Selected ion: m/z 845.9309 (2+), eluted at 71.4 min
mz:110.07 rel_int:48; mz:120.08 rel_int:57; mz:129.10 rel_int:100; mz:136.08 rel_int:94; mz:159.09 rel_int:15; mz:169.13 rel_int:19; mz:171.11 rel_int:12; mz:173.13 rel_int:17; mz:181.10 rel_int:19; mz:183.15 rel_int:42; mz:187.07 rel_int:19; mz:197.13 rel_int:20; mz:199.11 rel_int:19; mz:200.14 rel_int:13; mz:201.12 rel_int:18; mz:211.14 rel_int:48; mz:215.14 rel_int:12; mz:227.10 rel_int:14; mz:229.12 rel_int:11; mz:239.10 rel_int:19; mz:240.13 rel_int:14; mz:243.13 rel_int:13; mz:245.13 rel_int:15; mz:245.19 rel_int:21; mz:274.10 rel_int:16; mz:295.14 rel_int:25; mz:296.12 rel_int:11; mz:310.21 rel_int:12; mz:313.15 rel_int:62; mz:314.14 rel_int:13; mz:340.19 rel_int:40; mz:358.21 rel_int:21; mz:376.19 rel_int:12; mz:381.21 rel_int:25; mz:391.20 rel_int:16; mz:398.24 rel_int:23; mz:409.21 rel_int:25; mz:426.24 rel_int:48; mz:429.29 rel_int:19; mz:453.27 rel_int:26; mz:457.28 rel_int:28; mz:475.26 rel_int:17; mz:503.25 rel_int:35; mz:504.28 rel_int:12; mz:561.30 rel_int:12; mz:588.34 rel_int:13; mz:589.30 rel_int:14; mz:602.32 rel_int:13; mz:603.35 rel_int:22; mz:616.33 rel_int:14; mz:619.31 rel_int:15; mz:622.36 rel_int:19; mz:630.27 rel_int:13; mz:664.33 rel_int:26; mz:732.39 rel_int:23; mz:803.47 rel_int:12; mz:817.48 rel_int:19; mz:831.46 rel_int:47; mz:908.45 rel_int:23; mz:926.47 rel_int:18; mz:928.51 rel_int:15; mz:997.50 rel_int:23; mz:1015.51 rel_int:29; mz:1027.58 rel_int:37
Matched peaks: 245.19 = y2 +LL; 245.13 = b2 +FP; 358.21 = b3 +L; 457.28 = b4 +V; 1015.51 = b10; 926.47 = b9-H2O; 997.50 = b10-H2O; 429.29 = a4; 120.08 = imm F
What it could be: {"FPLVPESSSAASSGELL": 0.90}
Molecular formula: C75H119N17O27; Error: +0.7 ppm; Explained intensity: 15%; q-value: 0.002; Protein match: Golgi reassembly-stacking protein 2 (GORASP2, Q9H8Y8); Location: 368-384; Organism: Homo sapiens; Neutral mass: 1689.847 Da; Order not fixed by the main ion series: F1-P2, P5-A10, A11-E15

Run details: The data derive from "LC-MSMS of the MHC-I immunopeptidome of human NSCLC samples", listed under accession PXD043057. Sample species: Homo sapiens. Sample conditions: material: lung tumor tissue; clinical group: non-small cell lung carcinoma; extract: MHC class I immunoprecipitation (W6/32), eluted peptides. The peptides under study were measured in the absence of a protease digestion step. The measurements were made on orbitrap.